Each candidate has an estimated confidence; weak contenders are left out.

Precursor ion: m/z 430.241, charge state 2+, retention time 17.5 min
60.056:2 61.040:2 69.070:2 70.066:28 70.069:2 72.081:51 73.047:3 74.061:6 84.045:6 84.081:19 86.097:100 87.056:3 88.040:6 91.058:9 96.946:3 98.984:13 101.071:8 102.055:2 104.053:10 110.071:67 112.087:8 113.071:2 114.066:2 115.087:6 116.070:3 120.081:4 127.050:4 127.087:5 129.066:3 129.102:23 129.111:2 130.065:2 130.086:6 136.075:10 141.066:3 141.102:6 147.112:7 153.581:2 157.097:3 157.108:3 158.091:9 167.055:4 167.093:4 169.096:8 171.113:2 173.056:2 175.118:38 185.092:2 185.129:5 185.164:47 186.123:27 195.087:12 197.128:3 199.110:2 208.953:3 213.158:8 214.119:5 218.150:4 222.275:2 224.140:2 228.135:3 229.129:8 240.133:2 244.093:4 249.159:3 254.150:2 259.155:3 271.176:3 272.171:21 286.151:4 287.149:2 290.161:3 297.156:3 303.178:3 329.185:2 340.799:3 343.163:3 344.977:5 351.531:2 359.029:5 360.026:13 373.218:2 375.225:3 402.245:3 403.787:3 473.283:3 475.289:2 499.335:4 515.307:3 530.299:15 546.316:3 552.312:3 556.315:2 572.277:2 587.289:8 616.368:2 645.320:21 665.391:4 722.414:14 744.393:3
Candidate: HGITYLR
Posterior probability: 0.95
Mods: none | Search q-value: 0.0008 | Species: Nitrospira moscoviensis | Order taken from the database: T4-Y5
What each peak is: y1 = 175.118 | y4 = 552.312 | y5 = 665.391 | y6 = 722.414 | b2 = 195.087 | b5 = 572.277 | y1-H2O = 157.108 | y1-NH3 = 158.091 | y2-NH3 = 271.176 | b3-H2O = 290.161 | a2 = 167.093 | T immonium = 74.061 | L/I immonium = 86.097 | H immonium = 110.071 | R-NH3 immonium = 112.087 | Y immonium = 136.075

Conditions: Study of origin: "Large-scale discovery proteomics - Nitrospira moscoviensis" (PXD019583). The sample comes from Nitrospira moscoviensis. Sample conditions: run type: fraction series; strain: M-1; genome: NZ_CP011801.1; material: cells; medium: NOB mineral salts medium with nitrite; setting: membrane bioreactor, steady state; extract: soluble protein fraction, high pH reversed-phase fractionated; fraction: high pH fraction 3. Digestion: trypsin. Instrument: Q Exactive.